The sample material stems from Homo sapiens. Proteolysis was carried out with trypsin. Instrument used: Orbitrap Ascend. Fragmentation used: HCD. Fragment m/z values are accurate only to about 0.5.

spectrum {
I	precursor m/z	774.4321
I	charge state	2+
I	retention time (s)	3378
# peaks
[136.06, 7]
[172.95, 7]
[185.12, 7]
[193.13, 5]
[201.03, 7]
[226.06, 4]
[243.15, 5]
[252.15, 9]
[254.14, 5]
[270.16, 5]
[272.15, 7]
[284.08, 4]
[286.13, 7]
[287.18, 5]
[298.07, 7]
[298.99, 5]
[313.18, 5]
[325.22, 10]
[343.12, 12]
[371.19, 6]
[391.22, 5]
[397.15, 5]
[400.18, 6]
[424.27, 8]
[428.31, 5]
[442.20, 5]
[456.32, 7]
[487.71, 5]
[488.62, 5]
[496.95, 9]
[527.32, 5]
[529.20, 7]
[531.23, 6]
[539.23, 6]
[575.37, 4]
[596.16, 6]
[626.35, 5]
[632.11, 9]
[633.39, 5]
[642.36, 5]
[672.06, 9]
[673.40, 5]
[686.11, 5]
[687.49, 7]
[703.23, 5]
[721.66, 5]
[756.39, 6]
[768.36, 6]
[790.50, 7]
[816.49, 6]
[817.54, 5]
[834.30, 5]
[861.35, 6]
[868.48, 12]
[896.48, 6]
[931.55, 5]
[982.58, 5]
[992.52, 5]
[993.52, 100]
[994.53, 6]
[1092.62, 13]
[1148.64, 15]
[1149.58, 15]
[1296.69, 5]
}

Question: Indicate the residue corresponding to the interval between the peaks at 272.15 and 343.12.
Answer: The distance between the peaks is 70.97, which fits the residue mass of alanine (A), 71.04.

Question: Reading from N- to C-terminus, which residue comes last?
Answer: R = arginine.

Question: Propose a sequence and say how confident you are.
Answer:
* AISALVPQGGPVLC[Carbamidomethyl]R[Label:13C(6)15N(4)], 0.99

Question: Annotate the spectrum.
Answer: 768.36 y7 | 896.48 y8 | 993.52 y9 | 1092.62 y10 | 272.15 b3 | 343.12 b4 | 456.32 b5 | 539.23 y4-H2O | 254.14 b3-H2O | 325.22 b4-H2O | 428.31 a5 | 527.32 a6 | 994.53 y9 13C

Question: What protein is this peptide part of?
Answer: Metastasis-associated protein MTA1 (MTA1, Q13330), residues 268 to 282.